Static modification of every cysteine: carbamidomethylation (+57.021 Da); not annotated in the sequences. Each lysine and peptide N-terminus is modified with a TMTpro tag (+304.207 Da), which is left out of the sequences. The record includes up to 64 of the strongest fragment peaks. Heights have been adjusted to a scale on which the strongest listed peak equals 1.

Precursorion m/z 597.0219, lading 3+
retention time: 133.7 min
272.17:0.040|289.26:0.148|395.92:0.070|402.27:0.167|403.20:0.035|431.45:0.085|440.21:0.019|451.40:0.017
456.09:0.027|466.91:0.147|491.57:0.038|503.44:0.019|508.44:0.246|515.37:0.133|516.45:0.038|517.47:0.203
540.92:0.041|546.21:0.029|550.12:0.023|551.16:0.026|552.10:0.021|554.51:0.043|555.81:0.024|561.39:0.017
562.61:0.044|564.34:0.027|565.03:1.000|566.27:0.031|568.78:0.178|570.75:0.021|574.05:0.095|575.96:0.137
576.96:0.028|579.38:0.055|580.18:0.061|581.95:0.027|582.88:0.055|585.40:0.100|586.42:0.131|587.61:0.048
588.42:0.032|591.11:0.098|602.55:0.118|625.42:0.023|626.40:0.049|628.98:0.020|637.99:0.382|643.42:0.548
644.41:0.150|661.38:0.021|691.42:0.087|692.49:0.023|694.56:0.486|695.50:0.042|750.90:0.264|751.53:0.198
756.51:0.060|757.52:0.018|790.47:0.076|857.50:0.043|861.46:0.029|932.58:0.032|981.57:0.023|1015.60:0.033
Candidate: SAN(deam)LVAATLGAILNR
Estimated probability: 90%
PTMs: deamidation on N3; Error: +0.5 ppm; Share of listed intensity explained: 77%; Bond coverage: 10 of 14; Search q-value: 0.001; Observed mass: 1788.044 Da; Order taken from the database: S1-L4, N14-R15
Fragment annotation: y2-NH3 (272.17), y2 (289.26), y3 (402.27), y3 M+1 (403.20), b6++ (431.45), b7++ (466.91), b8-H2O++ (508.44), y4 (515.37), y4 M+1 (516.45), b8++ (517.47), b9-H2O++ (565.03), b9++ (574.05), y5 (586.42), y5 M+1 (587.61), parent-H2O+++ (591.11), b10++ (602.55), y6-H2O (625.42), y6-NH3 (626.40), b11++ (637.99), y6 (643.42), y6 M+1 (644.41), b4 (691.42), b4 M+1 (692.49), b12++ (694.56), b13++ (750.90), y7 (756.51), y7 M+1 (757.52), b5 (790.47), y8 (857.50), b6 (861.46), b7 (932.58), y10-H2O (981.57), b8-H2O (1015.60)

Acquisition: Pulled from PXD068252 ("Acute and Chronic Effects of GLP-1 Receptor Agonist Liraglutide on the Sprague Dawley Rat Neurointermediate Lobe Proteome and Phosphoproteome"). The sample originates from Rattus norvegicus. Experimental condition: material: neurointermediate lobe of pituitary; strain: Sprague Dawley; fraction: 12. Protease: trypsin. Instrument: Orbitrap Fusion Lumos, CID. Low-resolution MS/MS; allow 0.5 m/z on fragment masses.